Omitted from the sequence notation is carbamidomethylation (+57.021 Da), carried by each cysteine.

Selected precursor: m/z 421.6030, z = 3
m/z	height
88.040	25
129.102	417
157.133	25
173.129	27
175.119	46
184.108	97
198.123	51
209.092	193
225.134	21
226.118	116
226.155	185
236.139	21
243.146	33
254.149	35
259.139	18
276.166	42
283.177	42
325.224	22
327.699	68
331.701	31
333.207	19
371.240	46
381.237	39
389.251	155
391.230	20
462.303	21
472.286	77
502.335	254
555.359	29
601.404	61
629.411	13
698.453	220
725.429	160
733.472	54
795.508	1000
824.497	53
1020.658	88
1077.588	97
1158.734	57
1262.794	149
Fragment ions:
  175.12 y1
  225.13 b2-H2O
  226.12 b2-NH3
  226.16 KP internal
  243.15 b2
  259.14 y2-NH3
  276.17 y2
  283.18 b5 2+
  331.70 b6 2+
  371.24 y3-H2O
  381.24 b7 2+
  389.25 y3
  462.30 y8 2+
  502.34 y4
  601.40 y5
  698.45 y6
  795.51 y7
  1020.66 y9
  1262.79 p
Peptide call: NKPKPPVIITR
P(correct): 98%
Monoisotopic mass: 1261.7870 Da; Mass error: +0.1 ppm; Share of listed intensity explained: 62%; Bonds covered: 9 of 10

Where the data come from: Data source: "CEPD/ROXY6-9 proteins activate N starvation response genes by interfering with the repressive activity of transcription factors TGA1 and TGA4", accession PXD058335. Sample: Arabidopsis thaliana. Sample conditions: strain: Col-0; material: root; treatment: biotin 150 µM, 1 h; extract: streptavidin pull-down of biotinylated proteins. The enzyme used for digestion was trypsin. Tandem mass spectra were obtained on Q Exactive HF. Multiply charged fragments may be listed at their singly charged m/z, since the data were charge-deconvoluted.